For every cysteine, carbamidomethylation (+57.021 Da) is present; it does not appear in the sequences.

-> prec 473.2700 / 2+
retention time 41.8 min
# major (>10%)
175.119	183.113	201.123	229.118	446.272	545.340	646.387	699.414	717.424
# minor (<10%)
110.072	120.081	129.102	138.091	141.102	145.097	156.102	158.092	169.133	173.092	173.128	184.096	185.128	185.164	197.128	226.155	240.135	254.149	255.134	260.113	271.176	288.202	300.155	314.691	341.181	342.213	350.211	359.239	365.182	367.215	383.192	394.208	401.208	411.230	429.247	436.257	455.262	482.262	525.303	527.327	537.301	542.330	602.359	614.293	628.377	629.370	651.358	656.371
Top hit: DLATVSALR (prob. 99%)
Theoretical neutral mass: 944.5291 Da; Explained intensity: 84%; Cleavages seen: 7 of 8; Organism: Homo sapiens; Neutral mass: 944.525 Da; Residues whose order the peaks leave open: D1-L2
Labelled peaks: 175.119 (y1 +R); 288.202 (y2 +L); 359.239 (y3 +A); 446.272 (y4 +S); 545.340 (y5 +V); 646.387 (y6 +T); 717.424 (y7 +A); 229.118 (b2 +DL); 300.155 (b3 +A); 158.092 (y1-NH3); 271.176 (y2-NH3); 342.213 (y3-NH3); 429.247 (y4-NH3); 527.327 (y5-H2O); 628.377 (y6-H2O); 314.691 (y6-H2O 2+); 699.414 (y7-H2O); 350.211 (y7-H2O 2+); 383.192 (b4-H2O); 482.262 (b5-H2O); 201.123 (a2); 145.097 (int. AT-CO); 173.092 (int. AT); 185.128 (int. LA)

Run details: Sample organism: Homo sapiens. The experiment used HCD for fragmentation.